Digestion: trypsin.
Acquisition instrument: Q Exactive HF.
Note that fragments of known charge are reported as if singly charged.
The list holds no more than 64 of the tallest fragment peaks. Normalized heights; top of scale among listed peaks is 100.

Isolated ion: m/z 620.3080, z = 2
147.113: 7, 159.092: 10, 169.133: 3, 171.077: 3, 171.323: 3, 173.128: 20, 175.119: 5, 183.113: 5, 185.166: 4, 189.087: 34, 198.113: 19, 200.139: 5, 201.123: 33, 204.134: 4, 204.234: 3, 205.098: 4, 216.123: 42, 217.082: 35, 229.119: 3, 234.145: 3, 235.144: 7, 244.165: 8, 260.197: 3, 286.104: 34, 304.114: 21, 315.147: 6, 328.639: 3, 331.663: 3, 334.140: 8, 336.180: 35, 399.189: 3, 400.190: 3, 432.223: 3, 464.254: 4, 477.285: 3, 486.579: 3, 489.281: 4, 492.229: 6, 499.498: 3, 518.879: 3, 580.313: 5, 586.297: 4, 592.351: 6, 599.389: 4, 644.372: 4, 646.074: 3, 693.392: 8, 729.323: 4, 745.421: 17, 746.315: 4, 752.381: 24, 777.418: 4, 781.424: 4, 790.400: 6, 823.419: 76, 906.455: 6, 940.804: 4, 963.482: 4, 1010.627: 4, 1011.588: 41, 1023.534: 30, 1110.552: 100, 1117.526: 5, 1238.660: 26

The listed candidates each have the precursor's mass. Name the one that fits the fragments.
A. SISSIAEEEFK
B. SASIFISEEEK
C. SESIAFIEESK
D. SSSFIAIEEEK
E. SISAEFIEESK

Answer: C
Matched b and y ions stand at 2 for A, 1 for B, 8 for C, 1 for D and 5 for E.

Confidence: very high, 99%
Fragment annotation: y1 at 147.113; a2 at 189.087; b2 at 217.082; y2 at 234.145; b3-H2O at 286.104; b3 at 304.114; b4-H2O at 399.189; y4 at 492.229; y6 at 752.381; y7 at 823.419; y9 at 1023.534